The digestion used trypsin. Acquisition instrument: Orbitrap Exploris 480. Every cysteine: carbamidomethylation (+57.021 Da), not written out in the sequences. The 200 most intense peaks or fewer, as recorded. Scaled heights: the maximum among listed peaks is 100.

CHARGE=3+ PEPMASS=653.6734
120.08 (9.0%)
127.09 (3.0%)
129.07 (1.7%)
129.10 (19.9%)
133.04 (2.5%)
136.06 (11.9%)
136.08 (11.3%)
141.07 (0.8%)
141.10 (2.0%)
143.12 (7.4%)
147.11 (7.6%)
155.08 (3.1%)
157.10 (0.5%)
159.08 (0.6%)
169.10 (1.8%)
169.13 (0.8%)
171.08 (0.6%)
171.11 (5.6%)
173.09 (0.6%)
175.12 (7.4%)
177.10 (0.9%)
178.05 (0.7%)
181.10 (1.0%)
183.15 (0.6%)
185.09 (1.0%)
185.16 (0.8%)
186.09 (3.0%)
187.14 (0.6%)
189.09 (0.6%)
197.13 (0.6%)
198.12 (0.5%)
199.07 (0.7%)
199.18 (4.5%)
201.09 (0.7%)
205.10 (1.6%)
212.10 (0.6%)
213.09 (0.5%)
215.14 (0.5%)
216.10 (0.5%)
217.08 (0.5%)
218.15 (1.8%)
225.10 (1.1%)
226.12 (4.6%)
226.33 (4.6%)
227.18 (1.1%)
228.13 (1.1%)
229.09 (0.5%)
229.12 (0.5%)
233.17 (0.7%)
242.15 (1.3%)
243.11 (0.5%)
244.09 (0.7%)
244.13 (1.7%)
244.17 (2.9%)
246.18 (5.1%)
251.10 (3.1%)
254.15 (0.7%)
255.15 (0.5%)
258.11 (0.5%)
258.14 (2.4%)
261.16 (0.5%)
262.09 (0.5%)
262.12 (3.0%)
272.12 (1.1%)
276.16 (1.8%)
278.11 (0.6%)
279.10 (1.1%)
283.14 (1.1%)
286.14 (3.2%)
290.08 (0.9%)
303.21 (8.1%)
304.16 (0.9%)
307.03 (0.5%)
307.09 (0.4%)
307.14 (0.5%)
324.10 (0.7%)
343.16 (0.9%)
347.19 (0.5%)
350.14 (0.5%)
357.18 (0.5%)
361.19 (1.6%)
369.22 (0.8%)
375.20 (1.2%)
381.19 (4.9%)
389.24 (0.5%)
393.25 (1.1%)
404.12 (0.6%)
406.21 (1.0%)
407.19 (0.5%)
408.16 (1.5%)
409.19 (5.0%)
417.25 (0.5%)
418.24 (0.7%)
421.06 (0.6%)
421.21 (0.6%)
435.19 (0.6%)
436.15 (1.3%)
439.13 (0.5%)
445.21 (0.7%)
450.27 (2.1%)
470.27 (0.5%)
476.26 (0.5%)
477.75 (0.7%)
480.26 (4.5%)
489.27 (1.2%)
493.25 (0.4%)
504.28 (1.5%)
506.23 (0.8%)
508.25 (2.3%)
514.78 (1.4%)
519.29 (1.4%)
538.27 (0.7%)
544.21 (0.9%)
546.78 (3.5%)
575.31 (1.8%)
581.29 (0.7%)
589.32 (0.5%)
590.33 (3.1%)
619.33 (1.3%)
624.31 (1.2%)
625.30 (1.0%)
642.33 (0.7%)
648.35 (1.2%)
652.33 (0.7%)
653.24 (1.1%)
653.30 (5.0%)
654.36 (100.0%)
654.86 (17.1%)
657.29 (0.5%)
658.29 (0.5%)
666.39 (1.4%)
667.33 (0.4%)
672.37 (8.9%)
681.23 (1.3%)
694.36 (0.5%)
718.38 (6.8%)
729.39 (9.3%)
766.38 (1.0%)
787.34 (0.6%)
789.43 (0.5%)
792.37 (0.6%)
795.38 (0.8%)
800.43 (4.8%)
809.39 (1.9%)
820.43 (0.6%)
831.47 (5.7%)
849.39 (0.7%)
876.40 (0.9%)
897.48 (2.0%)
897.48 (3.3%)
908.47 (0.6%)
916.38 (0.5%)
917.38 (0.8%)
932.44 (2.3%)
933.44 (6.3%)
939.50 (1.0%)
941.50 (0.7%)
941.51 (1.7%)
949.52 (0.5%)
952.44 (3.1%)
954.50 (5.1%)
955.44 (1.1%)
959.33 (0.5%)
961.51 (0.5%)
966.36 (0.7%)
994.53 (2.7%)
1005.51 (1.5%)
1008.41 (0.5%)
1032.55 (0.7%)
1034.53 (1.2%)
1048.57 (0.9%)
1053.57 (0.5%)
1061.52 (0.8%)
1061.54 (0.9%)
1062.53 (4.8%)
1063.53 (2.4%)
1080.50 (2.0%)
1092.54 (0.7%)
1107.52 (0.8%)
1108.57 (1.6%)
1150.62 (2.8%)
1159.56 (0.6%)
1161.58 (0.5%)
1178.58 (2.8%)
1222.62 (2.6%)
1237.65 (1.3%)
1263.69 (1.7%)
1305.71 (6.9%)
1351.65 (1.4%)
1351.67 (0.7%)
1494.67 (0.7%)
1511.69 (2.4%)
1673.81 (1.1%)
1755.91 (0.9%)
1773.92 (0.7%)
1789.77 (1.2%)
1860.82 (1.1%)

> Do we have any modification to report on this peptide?
No modification to report.

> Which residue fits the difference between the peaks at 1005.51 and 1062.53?
It works out to 57.02, which fits glycine (G) (residue mass 57.02).

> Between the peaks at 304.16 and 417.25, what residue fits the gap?
Here the gap is 113.09, a match for leucine or isoleucine (L/I) with its residue mass of 113.08.

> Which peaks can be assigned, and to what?
175.12 [y1], 186.09 [b2], 225.10 [b3-18], 226.12 [int(GPA)], 243.11 [b3], 244.13 [y4-17^2+], 254.15 [int(PVG)], 283.14 [int(GPAG)], 304.16 [y2], 417.25 [y3], 445.21 [b9-17^2+], 477.75 [y10^2+], 504.28 [y4], 575.31 [y5], 619.33 [y13^2+], 672.37 [y6], 729.39 [y7], 800.43 [y8], 809.39 [b8], 897.48 [y9], 954.50 [y10], 1005.51 [b10], 1034.53 [a11], 1053.57 [y11], 1062.53 [b11], 1063.53 [b11 isotope], 1150.62 [y12], 1237.65 [y13], 1755.91 [y18-18], 1773.92 [y18]

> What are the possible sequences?
1. GQGTLQHSPVGPAGPASIER (confident)
Probably mixed in: VADYCENNYIQATDKR (3+, m/z 653.97): 171.11 [b2], 286.14 [b3], 303.21 [y2], 418.24 [y3], 519.29 [y4], 718.38 [y6], 831.47 [y7], 966.36 [b8], 994.53 [y8], 1108.57 [y9], 1222.62 [y10], 1351.65 [y11], 1511.69 [y12], 1789.77 [y14], 1860.82 [y15]